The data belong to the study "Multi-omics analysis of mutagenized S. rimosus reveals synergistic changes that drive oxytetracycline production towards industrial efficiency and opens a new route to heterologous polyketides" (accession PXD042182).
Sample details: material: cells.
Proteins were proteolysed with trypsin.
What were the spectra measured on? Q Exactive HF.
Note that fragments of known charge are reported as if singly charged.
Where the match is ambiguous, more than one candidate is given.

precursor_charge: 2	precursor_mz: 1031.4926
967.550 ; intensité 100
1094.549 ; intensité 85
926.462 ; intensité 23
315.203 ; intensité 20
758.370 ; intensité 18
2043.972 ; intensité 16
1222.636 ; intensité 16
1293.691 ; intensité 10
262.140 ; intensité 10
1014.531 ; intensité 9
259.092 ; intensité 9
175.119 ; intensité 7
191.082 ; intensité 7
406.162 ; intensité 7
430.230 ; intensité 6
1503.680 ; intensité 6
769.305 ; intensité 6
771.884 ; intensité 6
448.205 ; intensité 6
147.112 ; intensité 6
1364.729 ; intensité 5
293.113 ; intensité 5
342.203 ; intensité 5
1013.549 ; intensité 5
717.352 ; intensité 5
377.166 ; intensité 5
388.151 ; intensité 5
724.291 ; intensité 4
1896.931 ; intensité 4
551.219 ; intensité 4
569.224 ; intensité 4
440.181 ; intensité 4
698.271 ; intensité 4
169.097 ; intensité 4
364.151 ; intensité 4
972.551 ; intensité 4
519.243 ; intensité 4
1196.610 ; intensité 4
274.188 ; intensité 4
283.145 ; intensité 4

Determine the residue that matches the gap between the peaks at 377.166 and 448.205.
gap=71.039; residue=alanine (A); residue mass=71.037

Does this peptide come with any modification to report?
No, none to report.

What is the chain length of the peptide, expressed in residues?
The peptide has 20 residues.

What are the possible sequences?
1. EEFYEAAKPAPAPAAAADDK	confident, 99%

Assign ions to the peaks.
mz,ion
147.112,y1
169.097,PA internal
259.092,b2
262.140,y2
293.113,YE internal
364.151,YEA internal
377.166,y3
388.151,b3-H2O
406.162,b3
440.181,EFY internal
448.205,y4
519.243,y5
551.219,b4-H2O
569.224,b4
698.271,b5
758.370,y8
769.305,b6
926.462,y10
1094.549,y12
1222.636,y13
1293.691,y14
1364.729,y15

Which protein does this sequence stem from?
NADH dehydrogenase-like protein (SRIMR7_24625, A0ABY3Z4U6), residues 418 to 437.

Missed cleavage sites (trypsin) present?
No, none.